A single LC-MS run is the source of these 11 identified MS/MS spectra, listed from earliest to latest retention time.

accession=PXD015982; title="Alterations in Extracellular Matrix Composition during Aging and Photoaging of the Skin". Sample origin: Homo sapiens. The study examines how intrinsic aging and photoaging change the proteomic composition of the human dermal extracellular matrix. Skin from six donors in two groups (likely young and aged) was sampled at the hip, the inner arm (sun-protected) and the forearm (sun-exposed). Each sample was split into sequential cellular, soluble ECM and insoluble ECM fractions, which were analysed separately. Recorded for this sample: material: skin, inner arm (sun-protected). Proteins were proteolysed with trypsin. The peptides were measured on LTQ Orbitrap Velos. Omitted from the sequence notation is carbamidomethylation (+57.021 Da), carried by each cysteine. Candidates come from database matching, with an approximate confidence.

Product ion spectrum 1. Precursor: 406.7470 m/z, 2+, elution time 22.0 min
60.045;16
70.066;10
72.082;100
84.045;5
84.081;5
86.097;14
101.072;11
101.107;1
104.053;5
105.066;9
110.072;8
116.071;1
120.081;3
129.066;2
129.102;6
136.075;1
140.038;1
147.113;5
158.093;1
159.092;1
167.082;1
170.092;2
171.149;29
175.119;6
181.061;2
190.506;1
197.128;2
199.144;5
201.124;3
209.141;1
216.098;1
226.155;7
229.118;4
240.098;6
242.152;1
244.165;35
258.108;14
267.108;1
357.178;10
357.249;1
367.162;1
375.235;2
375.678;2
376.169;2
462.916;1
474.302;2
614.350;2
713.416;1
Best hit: VVEQIPK
Reliability: 95%
Chemical formula: C37H65N9O11 | Organism: Homo sapiens | Order not fixed by the main ion series: E3-Q4
Fragment ions: 147.113 [y1], 244.165 [y2], 357.249 [y3], 614.350 [y5], 713.416 [y6], 199.144 [b2], 129.102 [y1-H2O], 226.155 [y2-H2O], 171.149 [a2], 201.124 [internal-VE-CO], 229.118 [internal-VE], 240.098 [internal-EQ-H2O], 242.152 [internal-QI], 258.108 [internal-EQ], 357.178 [internal-VEQ], 70.066 [imm(P)], 72.082 [imm(V)], 84.045 [imm(E-H2O)], 84.081 [imm(K-NH3)], 86.097 [imm(L/I)], 101.072 [imm(Q)], 101.107 [imm(K)]

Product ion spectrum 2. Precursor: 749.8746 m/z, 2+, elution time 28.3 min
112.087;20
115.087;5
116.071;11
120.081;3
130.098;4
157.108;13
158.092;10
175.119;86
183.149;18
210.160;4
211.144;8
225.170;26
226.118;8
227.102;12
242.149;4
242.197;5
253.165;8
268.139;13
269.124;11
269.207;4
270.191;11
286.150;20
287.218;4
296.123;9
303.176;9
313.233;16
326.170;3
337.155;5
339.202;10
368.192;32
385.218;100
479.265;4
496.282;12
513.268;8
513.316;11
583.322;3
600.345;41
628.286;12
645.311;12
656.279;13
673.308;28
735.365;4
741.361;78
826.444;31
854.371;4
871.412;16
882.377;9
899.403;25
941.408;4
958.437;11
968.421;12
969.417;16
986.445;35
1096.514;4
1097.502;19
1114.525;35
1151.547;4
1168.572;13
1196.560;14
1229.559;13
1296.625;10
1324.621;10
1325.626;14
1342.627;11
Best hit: RLDQCPESPLQR
Reliability: 99%
Chemical formula: C61H103N21O21S | Organism: Homo sapiens | Order not fixed by the main ion series: Q4-C5, P6-E7, P9-L10
Fragment ions: 175.119 [y1], 303.176 [y2], 513.316 [y4], 600.345 [y5], 826.444 [y7], 1114.525 [y9], 1229.559 [y10], 1342.627 [y11], 270.191 [b2], 385.218 [b3], 673.308 [b5], 899.403 [b7], 986.445 [b8], 1196.560 [b10], 1324.621 [b11], 157.108 [y1-H2O], 158.092 [y1-NH3], 286.150 [y2-NH3], 496.282 [y4-NH3], 583.322 [y5-NH3], 1096.514 [y9-H2O], 1097.502 [y9-NH3], 1325.626 [y11-NH3], 253.165 [b2-NH3], 368.192 [b3-NH3], 656.279 [b5-NH3], 882.377 [b7-NH3], 968.421 [b8-H2O], 969.417 [b8-NH3], 242.197 [a2], 645.311 [a5], 871.412 [a7], 958.437 [a8], 1168.572 [a10], 1296.625 [a11], 741.361 [parent-NH3++], 183.149 [internal-PL-CO], 211.144 [internal-PL], 227.102 [internal-PE], 242.149 [internal-LQ], 339.202 [internal-PLQ], 112.087 [imm(R-NH3)]

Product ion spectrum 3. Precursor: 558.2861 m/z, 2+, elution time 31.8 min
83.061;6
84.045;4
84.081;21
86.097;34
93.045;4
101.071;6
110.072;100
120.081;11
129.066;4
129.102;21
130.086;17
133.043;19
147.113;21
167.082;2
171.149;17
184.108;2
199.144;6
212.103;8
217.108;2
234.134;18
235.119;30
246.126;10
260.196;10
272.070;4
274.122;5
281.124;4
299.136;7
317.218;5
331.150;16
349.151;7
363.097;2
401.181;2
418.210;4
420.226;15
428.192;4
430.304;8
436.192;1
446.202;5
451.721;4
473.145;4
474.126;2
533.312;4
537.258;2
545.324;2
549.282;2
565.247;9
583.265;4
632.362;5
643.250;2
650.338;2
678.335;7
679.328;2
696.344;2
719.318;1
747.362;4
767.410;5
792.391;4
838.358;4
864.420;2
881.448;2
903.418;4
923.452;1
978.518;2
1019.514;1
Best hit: HPNSFICLK
Reliability: 99%
Chemical formula: C50H78N14O13S | Organism: Homo sapiens | Order not fixed by the main ion series: H1-P2
Fragment ions: 147.113 [y1], 260.196 [y2], 420.226 [y3], 533.312 [y4], 767.410 [y6], 881.448 [y7], 235.119 [b2], 436.192 [b4], 583.265 [b5], 696.344 [b6], 129.102 [y1-H2O], 130.086 [y1-NH3], 864.420 [y7-NH3], 217.108 [b2-H2O], 331.150 [b3-H2O], 565.247 [b5-H2O], 678.335 [b6-H2O], 838.358 [b7-H2O], 549.282 [parent-H2O++], 184.108 [internal-PN-CO], 212.103 [internal-PN], 246.126 [internal-IC-CO], 274.122 [internal-IC], 281.124 [internal-PNS-H2O], 299.136 [internal-PNS], 349.151 [internal-NSF], 446.202 [internal-PNSF], 719.318 [internal-PNSFIC], 84.081 [imm(K-NH3)], 86.097 [imm(L/I)], 110.072 [imm(H)], 120.081 [imm(F)], 133.043 [imm(C(cam))]

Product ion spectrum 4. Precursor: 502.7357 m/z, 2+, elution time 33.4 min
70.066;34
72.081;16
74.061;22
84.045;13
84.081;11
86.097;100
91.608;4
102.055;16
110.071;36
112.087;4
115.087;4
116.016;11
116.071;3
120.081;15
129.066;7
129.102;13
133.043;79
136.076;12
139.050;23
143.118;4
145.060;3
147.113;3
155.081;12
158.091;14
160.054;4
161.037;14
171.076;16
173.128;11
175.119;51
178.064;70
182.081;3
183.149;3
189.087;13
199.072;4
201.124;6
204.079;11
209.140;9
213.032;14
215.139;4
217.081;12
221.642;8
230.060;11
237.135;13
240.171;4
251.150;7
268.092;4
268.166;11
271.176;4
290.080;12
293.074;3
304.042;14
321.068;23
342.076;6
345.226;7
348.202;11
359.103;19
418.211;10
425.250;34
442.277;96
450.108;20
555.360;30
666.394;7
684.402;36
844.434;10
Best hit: CCELPGLR
Reliability: 99%
Chemical formula: C40H69N13O13S2 | Organism: Homo sapiens | Order not fixed by the main ion series: G6-L7
Fragment ions: 175.119 [y1], 345.226 [y3], 442.277 [y4], 221.642 [y4++], 555.360 [y5], 684.402 [y6], 844.434 [y7], 321.068 [b2], 450.108 [b3], 158.091 [y1-NH3], 271.176 [y2-NH3], 425.250 [y4-NH3], 666.394 [y6-H2O], 133.043 [a1], 293.074 [a2], 155.081 [internal-PG], 268.166 [internal-LPG], 290.080 [internal-CE], 70.066 [imm(P)], 84.045 [imm(E-H2O)], 86.097 [imm(L/I)], 102.055 [imm(E)], 112.087 [imm(R-NH3)]

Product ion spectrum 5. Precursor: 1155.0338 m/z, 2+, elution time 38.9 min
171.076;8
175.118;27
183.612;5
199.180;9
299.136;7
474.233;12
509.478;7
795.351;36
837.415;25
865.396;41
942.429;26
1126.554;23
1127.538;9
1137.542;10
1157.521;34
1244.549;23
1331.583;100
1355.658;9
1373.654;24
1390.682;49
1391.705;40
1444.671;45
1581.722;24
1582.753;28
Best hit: LLEGEDAHLSSSQFSSGSQSSR
Reliability: 90%
Chemical formula: C94H149N29O39 | Organism: Homo sapiens | Order not fixed by the main ion series: L1-A7, S12-Q13, S15-S21
Fragment ions: 175.118 [y1], 795.351 [y8], 942.429 [y9], 1157.521 [y11], 1244.549 [y12], 1331.583 [y13], 1444.671 [y14], 1581.722 [y15], 865.396 [b8], 199.180 [a2], 837.415 [a8]

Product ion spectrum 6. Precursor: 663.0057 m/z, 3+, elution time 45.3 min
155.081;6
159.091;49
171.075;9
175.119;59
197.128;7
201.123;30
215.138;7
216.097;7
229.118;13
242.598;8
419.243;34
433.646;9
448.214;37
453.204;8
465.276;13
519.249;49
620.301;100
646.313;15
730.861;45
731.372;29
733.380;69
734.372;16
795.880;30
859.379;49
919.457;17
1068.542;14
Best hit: KDLHSPVAGYWLTASGER
Reliability: 90%
Chemical formula: C89H135N25O27 | Organism: Homo sapiens | Order not fixed by the main ion series: K1-Y10, S15-E17
Fragment ions: 175.119 [y1], 448.214 [y4], 519.249 [y5], 620.301 [y6], 733.380 [y7], 919.457 [y8], 1068.542 [b10], 216.097 [y4-NH3++], 646.313 [y12-H2O++], 197.128 [internal-PV], 201.123 [internal-DL-CO], 215.138 [internal-LT], 229.118 [internal-DL], 453.204 [internal-DLHS], 159.091 [imm(W)]

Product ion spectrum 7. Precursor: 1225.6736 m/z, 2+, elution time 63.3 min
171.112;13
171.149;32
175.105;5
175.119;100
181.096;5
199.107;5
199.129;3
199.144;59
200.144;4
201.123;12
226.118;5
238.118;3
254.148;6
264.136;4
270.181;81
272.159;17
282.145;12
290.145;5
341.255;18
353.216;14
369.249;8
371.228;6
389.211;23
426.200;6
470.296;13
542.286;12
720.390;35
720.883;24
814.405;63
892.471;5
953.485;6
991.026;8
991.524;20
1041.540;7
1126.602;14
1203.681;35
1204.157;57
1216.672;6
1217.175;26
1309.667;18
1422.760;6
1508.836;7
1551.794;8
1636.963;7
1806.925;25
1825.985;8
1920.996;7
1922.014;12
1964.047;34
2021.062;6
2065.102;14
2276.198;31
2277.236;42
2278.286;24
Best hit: VVAVTPTTLELGWLRPQAEVDR
Reliability: 90%
Chemical formula: C110H180N30O33 | Organism: Homo sapiens | Order not fixed by the main ion series: P6-E10, L11-R15, P16-E19
Fragment ions: 175.119 [y1], 290.145 [y2], 389.211 [y3], 814.405 [y7], 720.390 [y12++], 991.026 [y17++], 1041.540 [y18++], 1126.602 [y20++], 199.144 [b2], 270.181 [b3], 369.249 [b4], 470.296 [b5], 953.485 [y8-NH3], 1309.667 [y11-NH3], 1551.794 [y13-NH3], 171.149 [a2], 341.255 [a4], 1216.672 [parent-H2O++], 171.112 [internal-VA], 181.096 [internal-TP-H2O], 199.107 [internal-TP], 201.123 [internal-VT], 226.118 [internal-PQ], 254.148 [internal-AVT-H2O], 272.159 [internal-AVT], 371.228 [internal-VAVT], 426.200 [internal-PQAE]

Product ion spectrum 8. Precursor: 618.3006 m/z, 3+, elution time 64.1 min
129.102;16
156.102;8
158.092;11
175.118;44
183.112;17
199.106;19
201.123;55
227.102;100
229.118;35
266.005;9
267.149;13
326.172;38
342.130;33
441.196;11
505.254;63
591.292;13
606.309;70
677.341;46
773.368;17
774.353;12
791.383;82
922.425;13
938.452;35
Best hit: EVVDPEVFFNATGCLR
Reliability: 90%
Chemical formula: C82H125N21O26S | Organism: Homo sapiens | Order not fixed by the main ion series: E1-V2, V3-F8, G13-L15
Fragment ions: 175.118 [y1], 505.254 [y4], 606.309 [y5], 677.341 [y6], 791.383 [y7], 938.452 [y8], 229.118 [b2], 158.092 [y1-NH3], 773.368 [y7-H2O], 774.353 [y7-NH3], 201.123 [a2], 199.106 [internal-PE-CO], 227.102 [internal-PE], 326.172 [internal-PEV], 342.130 [internal-DPE], 441.196 [internal-VDPE]

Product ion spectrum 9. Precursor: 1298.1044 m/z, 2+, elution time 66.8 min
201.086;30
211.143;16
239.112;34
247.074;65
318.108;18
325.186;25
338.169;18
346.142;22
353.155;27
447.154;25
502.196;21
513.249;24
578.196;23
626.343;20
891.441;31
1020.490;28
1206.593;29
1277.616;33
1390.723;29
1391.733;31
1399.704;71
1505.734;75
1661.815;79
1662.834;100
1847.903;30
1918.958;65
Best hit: AEMDMVAWGVDLASVEQHINSHR
Reliability: 99%
Chemical formula: C110H171N33O36S2 | Organism: Homo sapiens | Order not fixed by the main ion series: A1-E2, M3-D4, G9-V10, S14-V15, Q17-H18, N20-R23
Fragment ions: 513.249 [y4], 626.343 [y5], 891.441 [y7], 1020.490 [y8], 1206.593 [y10], 1277.616 [y11], 1390.723 [y12], 1505.734 [y13], 1661.815 [y15], 1847.903 [y16], 1918.958 [y17], 201.086 [b2], 447.154 [b4], 578.196 [b5], 247.074 [internal-MD], 346.142 [internal-DMV], 1391.733 [y12 isotope]

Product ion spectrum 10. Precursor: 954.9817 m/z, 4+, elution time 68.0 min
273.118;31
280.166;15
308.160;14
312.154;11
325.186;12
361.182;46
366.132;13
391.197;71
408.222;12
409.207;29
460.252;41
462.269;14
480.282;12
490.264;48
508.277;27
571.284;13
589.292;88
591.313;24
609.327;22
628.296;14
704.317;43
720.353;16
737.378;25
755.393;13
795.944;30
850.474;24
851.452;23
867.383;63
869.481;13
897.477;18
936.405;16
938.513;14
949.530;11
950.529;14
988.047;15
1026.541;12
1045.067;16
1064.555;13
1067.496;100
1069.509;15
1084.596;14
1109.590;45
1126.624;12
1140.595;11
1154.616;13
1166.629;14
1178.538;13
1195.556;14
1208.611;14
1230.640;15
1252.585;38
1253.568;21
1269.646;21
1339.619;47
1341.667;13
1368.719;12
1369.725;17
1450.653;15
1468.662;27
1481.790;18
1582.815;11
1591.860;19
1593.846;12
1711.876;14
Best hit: QPVTVTELVDSGILRPSTVNELESGQISYDEVGER
Reliability: 90%
Chemical formula: C163H266N44O61 | Organism: Homo sapiens | Order not fixed by the main ion series: Q1-V3, T4-E7, L8-L22, I27-S28, G33-R35
Fragment ions: 361.182 [y3], 460.252 [y4], 589.292 [y5], 704.317 [y6], 867.383 [y7], 1067.496 [y9], 1195.556 [y10], 1252.585 [y11], 1339.619 [y12], 1468.662 [y13], 325.186 [b3], 755.393 [b7], 571.284 [y5-H2O], 936.405 [y8-H2O], 1178.538 [y10-NH3], 1450.653 [y13-H2O], 308.160 [b3-NH3], 408.222 [b4-H2O], 409.207 [b4-NH3], 508.277 [b5-NH3], 609.327 [b6-NH3], 737.378 [b7-H2O], 850.474 [b8-H2O], 851.452 [b8-NH3], 949.530 [b9-H2O], 1064.555 [b10-H2O], 1208.611 [b12-H2O], 1591.860 [b15-NH3], 795.944 [b15-H2O++], 938.513 [b18-H2O++], 988.047 [b19-H2O++], 1045.067 [b20-H2O++], 1109.590 [b21-H2O++], 1166.629 [b22-NH3++], 1230.640 [b23-H2O++], 273.118 [internal-SGQ], 366.132 [internal-SYD], 628.296 [internal-PSTVNE]

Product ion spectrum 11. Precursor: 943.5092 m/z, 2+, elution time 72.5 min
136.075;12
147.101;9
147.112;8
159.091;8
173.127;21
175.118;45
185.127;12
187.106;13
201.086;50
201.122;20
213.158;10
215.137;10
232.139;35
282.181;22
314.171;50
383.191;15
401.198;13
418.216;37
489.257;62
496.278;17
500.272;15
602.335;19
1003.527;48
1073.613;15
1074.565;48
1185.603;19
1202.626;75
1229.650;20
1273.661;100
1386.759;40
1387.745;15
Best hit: VSIAELAQASNSLIAWGR
Reliability: 99%
Chemical formula: C83H136N24O26 | Organism: Homo sapiens | Order not fixed by the main ion series: V1-S2, I3-E5, S10-L13
Fragment ions: 175.118 [y1], 232.139 [y2], 418.216 [y3], 489.257 [y4], 602.335 [y5], 1003.527 [y9], 1074.565 [y10], 1202.626 [y11], 1273.661 [y12], 1386.759 [y13], 187.106 [b2], 500.272 [b5], 401.198 [y3-NH3], 1185.603 [y11-NH3], 282.181 [b3-H2O], 173.127 [internal-SI-CO], 185.127 [internal-IA], 201.086 [internal-AE], 201.122 [internal-SI], 314.171 [internal-IAE], 159.091 [imm(W)]